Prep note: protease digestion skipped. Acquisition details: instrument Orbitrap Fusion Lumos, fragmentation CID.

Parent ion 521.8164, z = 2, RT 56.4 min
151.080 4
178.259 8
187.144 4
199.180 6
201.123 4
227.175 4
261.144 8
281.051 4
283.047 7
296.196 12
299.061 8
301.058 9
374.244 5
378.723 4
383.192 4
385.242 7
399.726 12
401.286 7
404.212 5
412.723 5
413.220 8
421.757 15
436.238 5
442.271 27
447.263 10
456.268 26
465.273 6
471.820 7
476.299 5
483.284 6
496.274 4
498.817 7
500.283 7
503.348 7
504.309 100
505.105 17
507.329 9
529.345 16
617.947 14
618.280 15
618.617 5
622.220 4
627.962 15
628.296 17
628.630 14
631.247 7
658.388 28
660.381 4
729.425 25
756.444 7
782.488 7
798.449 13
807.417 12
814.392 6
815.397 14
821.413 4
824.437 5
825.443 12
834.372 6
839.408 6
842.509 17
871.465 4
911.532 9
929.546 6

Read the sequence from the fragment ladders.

The neutral mass calculated from the precursor m/z 521.8164 and charge 2+ is 1041.618 Da.

y ladder, starting at 19.018 for water plus a proton, read from the C-terminus:
y? 401.286: +382.268 = an unread stretch
y? 529.345: +128.059 = Q
y? 658.388: +129.043 = E
y? 729.425: +71.037 = A
y? 842.509: +113.084 = L/I
y? 929.546: +87.037 = S
From the last y ion up to MH+: 113.08 = L/I

Here is the b series, read from the N-terminus and starting from a proton (1.007):
b2 201.123: +200.116 = perhaps L/I + S, or T + V (order unknown)
b4 385.242: +184.119 = perhaps A + L/I (order unknown)
b? 798.449: +413.207 = an unread stretch
b? 911.532: +113.083 = L/I
The last b ion falls 113.08 short of MH+ minus water, which corresponds to L/I

Joining the ladders at b 798.449 and y 401.286: 156.10 = R

Match = ISLAEQRLL, mass (calc.) = 1041.618 Da. The ladders do not distinguish L from I.

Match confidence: 0.99
Peak annotations: 201.123 b2, 227.175 y2-H2O, 296.196 b3-H2O, 385.242 b4, 399.726 b7 2+, 401.286 y3, 421.757 y7 2+, 447.263 b8-H2O 2+, 456.268 b8 2+, 465.273 y8 2+, 496.274 b5-H2O, 529.345 y4, 658.388 y5, 729.425 y6, 798.449 b7, 842.509 y7, 911.532 b8, 929.546 y8